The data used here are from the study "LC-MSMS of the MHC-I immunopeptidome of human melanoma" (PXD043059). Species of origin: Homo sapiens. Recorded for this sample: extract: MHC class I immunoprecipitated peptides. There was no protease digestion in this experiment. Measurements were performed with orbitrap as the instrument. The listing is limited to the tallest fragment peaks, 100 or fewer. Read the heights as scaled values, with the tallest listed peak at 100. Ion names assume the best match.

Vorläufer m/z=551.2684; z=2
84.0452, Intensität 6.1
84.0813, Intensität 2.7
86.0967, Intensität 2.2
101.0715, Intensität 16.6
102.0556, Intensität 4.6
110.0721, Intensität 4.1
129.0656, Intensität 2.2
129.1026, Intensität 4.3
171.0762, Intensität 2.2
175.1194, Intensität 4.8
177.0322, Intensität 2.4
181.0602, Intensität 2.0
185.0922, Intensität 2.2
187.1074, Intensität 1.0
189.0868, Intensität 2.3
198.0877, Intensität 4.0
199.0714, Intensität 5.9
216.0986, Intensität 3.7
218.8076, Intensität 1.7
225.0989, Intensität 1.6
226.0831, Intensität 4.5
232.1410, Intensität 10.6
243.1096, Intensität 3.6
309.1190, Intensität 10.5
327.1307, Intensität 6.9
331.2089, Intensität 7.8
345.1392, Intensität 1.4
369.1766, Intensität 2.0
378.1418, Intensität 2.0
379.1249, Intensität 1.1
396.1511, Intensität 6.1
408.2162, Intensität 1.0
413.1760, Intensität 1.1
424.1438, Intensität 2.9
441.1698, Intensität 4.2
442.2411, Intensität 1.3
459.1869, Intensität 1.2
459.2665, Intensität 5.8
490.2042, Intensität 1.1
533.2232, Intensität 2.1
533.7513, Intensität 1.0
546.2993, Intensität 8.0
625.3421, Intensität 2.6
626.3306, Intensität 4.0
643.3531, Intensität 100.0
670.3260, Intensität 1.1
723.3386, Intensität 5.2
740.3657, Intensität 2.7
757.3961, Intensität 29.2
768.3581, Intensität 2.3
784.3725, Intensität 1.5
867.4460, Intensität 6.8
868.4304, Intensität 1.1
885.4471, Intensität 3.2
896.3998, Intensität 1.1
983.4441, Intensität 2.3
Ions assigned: y1 +R at 175.1194, y2 +G at 232.1410, y3 +V at 331.2089, y4 +Q at 459.2665, y5 +S at 546.2993, y6 +P at 643.3531, y7 +N at 757.3961, y8 +Q at 885.4471, b3 +ESQ at 345.1392, b4 +N at 459.1869, y4-17 at 442.2411, y6-18 at 625.3421, y6-17 at 626.3306, y7-17 at 740.3657, y8-18 at 867.4460, y8-17 at 868.4304, b2-18 at 199.0714, b3-18 at 327.1307, b4-18 at 441.1698, a1 at 102.0556, a2 at 189.0868, internal-PS at 185.0922, internal-SQ-18 at 198.0877, internal-SQ at 216.0986, internal-QN at 243.1096, imm(E-18) at 84.0452, imm(Q) at 101.0715
Possible identities:
1) ESQNPSQVGR: 99%
Modified residues: none
Molecular formula: C43H72N16O18
Theoretical neutral mass: 1100.5210 Da
Share of listed intensity explained: 77%
Backbone bonds with an ion: 8 of 9
Protein match: Cadherin-7 (CDH7, Q9ULB5)
Location: 456-465
Measured neutral mass: 1100.522 Da
Order not shown by the fragments: E1-S2